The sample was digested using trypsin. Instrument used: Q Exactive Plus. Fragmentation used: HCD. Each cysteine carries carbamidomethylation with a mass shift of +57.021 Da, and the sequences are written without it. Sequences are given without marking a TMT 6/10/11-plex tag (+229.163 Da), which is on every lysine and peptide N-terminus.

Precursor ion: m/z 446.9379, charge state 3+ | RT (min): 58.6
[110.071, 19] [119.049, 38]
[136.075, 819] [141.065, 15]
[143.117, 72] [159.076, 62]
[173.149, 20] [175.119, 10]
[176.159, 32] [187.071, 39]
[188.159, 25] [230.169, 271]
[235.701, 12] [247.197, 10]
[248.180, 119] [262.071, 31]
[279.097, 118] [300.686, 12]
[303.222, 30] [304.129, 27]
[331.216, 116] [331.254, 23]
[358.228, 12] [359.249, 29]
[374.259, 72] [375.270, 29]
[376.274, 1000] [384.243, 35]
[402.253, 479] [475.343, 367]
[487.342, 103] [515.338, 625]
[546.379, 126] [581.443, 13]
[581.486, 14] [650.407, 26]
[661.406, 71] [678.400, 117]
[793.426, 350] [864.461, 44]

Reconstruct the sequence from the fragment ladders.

Precursor at m/z 446.9379 and 3+, hence neutral mass 1337.792 Da.

The y ions, taken from the C-terminus, build up from water plus a proton (19.018):
y1 376.274: +357.256 = K(+229.16)
y2 475.343: +99.069 = V
y3 546.379: +71.036 = A
y4 661.406: +115.027 = D
Gap between the last y ion and the whole peptide (MH+): 677.39 = a gap that this step does not resolve

From a start of one proton (1.007), the b ions read from the N-terminal end:
b1 331.216: +330.209 = T with the terminal +229.16
b2 402.253: +71.037 = A
b3 515.338: +113.085 = L/I
b4 678.400: +163.062 = Y
b5 793.426: +115.026 = D
b6 864.461: +71.035 = A
What remains between the final b ion and the whole peptide (MH+, less water)? 456.33 = a gap that fits K(+229.16) + V (order open)

Spectrum assigned to TALYDAVK (calc. 1337.796 Da). The ladders do not distinguish L from I.

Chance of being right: 0.99
Annotated peaks:
imm. Y: 136.075
int(DA-CO): 159.076
int(DA): 187.071
whole tag: 230.169
int(YD): 279.097
a1: 303.222
b1: 331.216
y1-NH3: 359.249
a2: 374.259
y1: 376.274
b2-H2O: 384.243
b2: 402.253
y2: 475.343
a3: 487.342
b3: 515.338
y3: 546.379
a4: 650.407
y4: 661.406
b4: 678.400
b5: 793.426
b6: 864.461